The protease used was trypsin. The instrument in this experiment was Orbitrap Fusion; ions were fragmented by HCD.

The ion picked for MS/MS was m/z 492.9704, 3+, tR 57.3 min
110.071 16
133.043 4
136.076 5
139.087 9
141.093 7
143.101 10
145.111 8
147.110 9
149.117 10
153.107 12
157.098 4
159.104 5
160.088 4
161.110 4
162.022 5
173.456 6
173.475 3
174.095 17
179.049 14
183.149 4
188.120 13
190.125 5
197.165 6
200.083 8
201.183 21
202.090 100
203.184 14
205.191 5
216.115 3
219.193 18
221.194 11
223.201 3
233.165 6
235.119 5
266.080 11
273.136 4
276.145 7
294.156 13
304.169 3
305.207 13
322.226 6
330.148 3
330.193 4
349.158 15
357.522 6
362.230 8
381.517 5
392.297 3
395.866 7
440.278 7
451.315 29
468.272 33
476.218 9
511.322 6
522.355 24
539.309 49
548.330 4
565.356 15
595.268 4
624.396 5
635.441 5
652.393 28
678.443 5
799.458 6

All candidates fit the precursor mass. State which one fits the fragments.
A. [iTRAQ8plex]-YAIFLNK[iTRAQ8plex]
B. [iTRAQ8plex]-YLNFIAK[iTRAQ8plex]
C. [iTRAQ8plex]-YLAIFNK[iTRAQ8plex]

The answer is A. Matched ions (b and y): 7 for A, 4 for B and 4 for C.

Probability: 99%
Annotated peaks: 451.315 = y1, 565.356 = y2, 678.443 = y3, 468.272 = b1, 539.309 = b2, 652.393 = b3, 799.458 = b4, 548.330 = y2-17, 440.278 = a1, 624.396 = a3, 136.076 = imm Y